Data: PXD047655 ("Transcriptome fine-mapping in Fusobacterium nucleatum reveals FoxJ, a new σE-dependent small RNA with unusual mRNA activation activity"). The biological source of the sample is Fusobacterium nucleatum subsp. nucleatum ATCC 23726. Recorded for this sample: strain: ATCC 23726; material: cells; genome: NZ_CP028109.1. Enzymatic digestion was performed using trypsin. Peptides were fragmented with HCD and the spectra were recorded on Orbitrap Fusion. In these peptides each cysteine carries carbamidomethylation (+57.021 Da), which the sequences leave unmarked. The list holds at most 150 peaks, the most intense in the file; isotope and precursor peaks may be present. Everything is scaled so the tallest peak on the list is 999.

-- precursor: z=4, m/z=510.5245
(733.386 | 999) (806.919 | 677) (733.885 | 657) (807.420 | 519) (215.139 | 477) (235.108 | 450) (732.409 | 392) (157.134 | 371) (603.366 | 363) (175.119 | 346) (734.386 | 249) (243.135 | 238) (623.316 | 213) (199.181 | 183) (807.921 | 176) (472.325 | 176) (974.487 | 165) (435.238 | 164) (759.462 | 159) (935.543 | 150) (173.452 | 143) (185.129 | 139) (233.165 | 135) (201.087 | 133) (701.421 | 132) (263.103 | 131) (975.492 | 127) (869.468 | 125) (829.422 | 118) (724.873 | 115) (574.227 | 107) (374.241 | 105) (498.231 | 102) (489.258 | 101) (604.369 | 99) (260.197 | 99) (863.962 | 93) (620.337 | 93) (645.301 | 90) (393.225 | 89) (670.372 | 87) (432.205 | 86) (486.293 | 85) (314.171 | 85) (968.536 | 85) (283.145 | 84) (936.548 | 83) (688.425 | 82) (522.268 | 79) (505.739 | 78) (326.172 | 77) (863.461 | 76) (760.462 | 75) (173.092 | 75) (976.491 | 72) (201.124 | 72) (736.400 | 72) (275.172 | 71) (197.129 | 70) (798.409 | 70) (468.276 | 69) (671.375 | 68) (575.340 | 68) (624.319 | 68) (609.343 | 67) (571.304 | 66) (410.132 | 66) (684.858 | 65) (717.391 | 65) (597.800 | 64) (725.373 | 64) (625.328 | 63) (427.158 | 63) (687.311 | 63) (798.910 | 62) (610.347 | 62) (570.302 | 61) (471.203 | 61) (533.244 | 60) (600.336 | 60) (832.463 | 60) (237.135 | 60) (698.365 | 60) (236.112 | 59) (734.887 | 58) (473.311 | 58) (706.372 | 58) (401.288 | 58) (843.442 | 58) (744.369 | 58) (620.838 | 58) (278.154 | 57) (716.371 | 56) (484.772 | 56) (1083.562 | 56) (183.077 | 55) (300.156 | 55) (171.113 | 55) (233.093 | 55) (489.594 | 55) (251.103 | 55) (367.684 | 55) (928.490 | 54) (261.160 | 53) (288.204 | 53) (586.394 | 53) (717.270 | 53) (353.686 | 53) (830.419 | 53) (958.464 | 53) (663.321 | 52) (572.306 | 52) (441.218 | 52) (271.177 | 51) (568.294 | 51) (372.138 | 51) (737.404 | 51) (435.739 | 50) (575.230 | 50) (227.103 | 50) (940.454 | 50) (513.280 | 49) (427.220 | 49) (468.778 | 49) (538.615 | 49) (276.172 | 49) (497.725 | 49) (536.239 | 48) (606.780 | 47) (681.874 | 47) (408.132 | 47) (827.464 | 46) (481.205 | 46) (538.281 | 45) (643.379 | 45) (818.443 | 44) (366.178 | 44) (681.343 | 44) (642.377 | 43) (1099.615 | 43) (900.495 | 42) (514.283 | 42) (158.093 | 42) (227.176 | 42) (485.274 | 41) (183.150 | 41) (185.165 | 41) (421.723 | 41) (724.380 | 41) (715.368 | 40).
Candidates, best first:
- LEAIFPERDVHEMALIR (confidence 99%)
Chemical formula: C91H147N25O26S; Monoisotopic mass: 2038.0670 Da; Explained intensity: 56%; From protein: Peptidase C26 (HMPREF0397_0372, D5RAY7); Measured neutral mass: 2038.069 Da; Stretches of unproven order: L1-E2
Fragment ions: 175.119 = y1; 288.204 = y2; 401.288 = y3; 472.325 = y4; 603.366 = y5; 732.409 = y6; 869.468 = y7; 435.238 = y7++; 968.536 = y8; 484.772 = y8++; 1083.562 = y9; 620.337 = y10++; 684.858 = y11++; 733.386 = y12++; 489.258 = y12+++; 806.919 = y13++; 538.281 = y13+++; 863.461 = y14++; 243.135 = b2; 314.171 = b3; 158.093 = y1-NH3; 271.177 = y2-NH3; 724.380 = y12-H2O++; 724.873 = y12-NH3++; 798.409 = y13-NH3++; 215.139 = a2; 157.134 = int. AI-CO; 173.092 = int. EA-CO; 183.077 = int. EA-H2O; 185.129 = int. AI; 199.181 = int. LI-CO; 201.087 = int. EA; 227.103 = int. PE; 227.176 = int. LI; 233.165 = int. IF-CO; 237.135 = int. VH; 261.160 = int. IF; 366.178 = int. VHE; 481.205 = int. DVHE; 498.231 = int. PERD; 435.739 = y7++ M+1; 485.274 = y8++ M+1; 489.594 = y12+++ M+1; 538.615 = y13+++ M+1; 604.369 = y5 M+1; 620.838 = y10++ M+1; 725.373 = y12-NH3++ M+1; 733.885 = y12++ M+1; 734.386 = y12++ M+2; 734.887 = y12++ M+3; 798.910 = y13-NH3++ M+1; 807.420 = y13++ M+1; 807.921 = y13++ M+2; 863.962 = y14++ M+1